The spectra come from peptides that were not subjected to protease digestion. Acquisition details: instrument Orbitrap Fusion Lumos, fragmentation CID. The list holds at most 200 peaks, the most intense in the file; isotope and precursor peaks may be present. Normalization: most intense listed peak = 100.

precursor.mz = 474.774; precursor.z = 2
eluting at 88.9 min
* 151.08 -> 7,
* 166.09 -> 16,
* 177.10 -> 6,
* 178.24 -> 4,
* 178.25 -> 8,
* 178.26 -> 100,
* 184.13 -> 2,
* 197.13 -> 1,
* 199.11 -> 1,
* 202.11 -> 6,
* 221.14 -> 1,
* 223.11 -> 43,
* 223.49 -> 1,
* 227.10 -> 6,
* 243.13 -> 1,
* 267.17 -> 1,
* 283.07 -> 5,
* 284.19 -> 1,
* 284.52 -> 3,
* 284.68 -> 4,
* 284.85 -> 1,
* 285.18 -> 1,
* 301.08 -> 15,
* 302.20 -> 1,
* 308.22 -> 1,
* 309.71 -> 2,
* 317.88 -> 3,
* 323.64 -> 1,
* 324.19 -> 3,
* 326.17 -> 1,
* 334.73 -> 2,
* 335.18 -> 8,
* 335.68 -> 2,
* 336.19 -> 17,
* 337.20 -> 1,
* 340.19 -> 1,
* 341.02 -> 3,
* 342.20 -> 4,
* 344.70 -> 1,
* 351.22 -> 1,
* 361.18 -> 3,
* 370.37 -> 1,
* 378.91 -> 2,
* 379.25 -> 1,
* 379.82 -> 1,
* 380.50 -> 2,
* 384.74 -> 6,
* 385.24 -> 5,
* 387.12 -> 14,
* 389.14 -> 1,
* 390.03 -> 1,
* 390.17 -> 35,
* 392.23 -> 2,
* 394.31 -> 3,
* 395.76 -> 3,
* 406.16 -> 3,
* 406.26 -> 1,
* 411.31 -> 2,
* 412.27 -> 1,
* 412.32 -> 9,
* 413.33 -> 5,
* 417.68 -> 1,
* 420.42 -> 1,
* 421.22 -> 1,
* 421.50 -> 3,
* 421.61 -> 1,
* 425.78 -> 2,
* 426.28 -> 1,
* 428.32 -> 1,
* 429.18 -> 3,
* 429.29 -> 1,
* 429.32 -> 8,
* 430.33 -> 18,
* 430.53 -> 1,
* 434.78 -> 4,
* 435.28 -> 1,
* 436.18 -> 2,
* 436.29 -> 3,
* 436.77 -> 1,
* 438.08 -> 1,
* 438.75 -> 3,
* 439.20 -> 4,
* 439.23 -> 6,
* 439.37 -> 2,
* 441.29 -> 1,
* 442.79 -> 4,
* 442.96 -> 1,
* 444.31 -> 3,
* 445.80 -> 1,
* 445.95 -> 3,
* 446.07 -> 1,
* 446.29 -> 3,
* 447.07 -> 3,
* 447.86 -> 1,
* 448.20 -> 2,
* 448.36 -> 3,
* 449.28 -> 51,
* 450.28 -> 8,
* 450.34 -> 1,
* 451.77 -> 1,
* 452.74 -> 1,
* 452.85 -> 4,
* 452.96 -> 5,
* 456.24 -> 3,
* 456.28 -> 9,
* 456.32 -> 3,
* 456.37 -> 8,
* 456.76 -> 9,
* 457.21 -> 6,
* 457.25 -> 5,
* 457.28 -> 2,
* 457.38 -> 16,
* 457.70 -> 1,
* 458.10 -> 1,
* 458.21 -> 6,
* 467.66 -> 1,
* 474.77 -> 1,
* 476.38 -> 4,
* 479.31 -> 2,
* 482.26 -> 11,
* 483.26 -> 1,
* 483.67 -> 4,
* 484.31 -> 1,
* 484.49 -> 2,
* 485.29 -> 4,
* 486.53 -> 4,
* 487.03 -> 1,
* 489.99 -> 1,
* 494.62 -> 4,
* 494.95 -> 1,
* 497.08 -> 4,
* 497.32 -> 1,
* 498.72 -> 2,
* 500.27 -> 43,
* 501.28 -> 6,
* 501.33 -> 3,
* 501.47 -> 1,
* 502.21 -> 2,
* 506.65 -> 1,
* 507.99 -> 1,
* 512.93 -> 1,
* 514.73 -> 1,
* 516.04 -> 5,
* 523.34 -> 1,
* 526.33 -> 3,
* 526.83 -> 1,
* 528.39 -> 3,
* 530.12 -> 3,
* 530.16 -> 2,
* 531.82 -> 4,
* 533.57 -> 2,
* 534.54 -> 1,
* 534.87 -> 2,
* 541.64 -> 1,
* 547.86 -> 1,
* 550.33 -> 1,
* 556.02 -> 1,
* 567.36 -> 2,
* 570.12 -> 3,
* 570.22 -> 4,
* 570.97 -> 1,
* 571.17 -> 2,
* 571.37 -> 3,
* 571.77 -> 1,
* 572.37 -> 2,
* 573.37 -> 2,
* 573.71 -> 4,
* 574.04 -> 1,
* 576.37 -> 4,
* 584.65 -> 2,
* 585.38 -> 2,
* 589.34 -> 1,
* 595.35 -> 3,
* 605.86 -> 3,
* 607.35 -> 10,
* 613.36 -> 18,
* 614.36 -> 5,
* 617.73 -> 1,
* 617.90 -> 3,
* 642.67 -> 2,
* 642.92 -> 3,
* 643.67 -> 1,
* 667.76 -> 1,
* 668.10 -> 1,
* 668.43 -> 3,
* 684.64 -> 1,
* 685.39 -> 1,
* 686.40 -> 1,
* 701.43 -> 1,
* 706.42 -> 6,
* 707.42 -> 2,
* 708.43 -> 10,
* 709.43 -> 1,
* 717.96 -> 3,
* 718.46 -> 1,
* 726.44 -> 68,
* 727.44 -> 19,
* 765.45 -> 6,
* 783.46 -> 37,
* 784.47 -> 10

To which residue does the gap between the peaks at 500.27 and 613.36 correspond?
The gap amounts to 113.09; the matching residue is leucine or isoleucine (L/I) at residue mass 113.08.

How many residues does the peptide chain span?
Number of residues: 9.

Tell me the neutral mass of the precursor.
Neutral mass = 2 × (m/z − 1.00728) = 947.533 Da.

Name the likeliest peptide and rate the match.
EIVGTLLGF [0.99]

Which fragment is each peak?
166.09 y_1
223.11 y_2
243.13 b_2
324.19 b_3-H2O
336.19 y_3
337.20 y_3 M+1
342.20 b_3
449.28 y_4
450.28 y_4 M+1
474.77 prec++
482.26 b_5-H2O
483.26 b_5-H2O M+1
500.27 b_5
501.28 b_5 M+1
550.33 y_5
589.34 y_6-H2O
595.35 b_6-H2O
607.35 y_6
613.36 b_6
614.36 b_6 M+1
706.42 y_7
707.42 y_7 M+1
708.43 b_7-H2O
709.43 b_7-H2O M+1
726.44 b_7
727.44 b_7 M+1
765.45 b_8-H2O
783.46 b_8
784.47 b_8 M+1

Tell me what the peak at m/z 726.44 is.
m/z 726.44 is due to b_7, that is, the first 7 residues (EIVGTLL), charge 1+.

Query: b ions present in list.
b2, b3, b5, b6, b7 and b8.

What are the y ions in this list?
y1, y2, y3, y4, y5, y6 and y7.